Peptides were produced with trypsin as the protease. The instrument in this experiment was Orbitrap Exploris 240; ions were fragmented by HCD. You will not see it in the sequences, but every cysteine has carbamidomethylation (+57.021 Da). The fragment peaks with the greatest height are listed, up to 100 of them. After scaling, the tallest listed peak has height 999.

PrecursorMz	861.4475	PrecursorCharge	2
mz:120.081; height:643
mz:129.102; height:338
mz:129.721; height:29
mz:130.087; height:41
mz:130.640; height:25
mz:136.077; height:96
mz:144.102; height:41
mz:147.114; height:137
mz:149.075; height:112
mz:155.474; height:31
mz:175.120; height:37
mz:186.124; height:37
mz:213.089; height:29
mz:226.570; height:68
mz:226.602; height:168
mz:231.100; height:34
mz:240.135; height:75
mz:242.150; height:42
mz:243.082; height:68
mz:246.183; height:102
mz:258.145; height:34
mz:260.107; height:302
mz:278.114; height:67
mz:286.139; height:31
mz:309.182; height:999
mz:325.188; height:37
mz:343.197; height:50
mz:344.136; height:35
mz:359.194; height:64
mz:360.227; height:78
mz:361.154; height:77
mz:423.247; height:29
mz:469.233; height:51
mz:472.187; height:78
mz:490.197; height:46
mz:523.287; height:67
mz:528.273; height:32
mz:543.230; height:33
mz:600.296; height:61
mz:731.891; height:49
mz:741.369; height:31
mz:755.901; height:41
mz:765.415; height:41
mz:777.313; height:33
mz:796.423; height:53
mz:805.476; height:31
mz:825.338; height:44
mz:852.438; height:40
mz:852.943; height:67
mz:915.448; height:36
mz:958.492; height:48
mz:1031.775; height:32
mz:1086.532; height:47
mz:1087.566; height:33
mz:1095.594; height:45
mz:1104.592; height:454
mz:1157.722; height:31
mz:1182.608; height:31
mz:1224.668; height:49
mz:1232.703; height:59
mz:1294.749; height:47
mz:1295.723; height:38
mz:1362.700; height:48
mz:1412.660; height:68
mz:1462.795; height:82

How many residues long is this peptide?
Residue count: 14.

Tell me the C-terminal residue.
Lysine, written K.

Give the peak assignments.
y1 +K 147.11, y2 +V 246.18, y3 +N 360.23, y4 +Y 523.29, y6 +EL 765.42, y9 +PLE 1104.59, y10 +K 1232.70, y12 +TE 1462.80, y12^2+ 731.89, b2 +MQ 260.11, b3 +T 361.15, b4 +E 490.20, b9 1086.53, b10^2+ +L 600.30, y1-H2O 129.10, y1-NH3 130.09, y3-NH3 343.20, y9-NH3 1087.57, b2-NH3 243.08, b4-H2O 472.19, parent-H2O^2+ 852.44, parent-NH3^2+ 852.94, internal TEK 359.19, internal PLEE 469.23, Y immonium 136.08

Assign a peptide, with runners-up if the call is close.
MQTEKPLEELYNVK
Conf.: secure

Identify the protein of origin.
(S)-ureidoglycine aminohydrolase cupin domain-containing protein (Q8LCZ1), residues 34 to 47 (not unique: other genes encoding it, 4).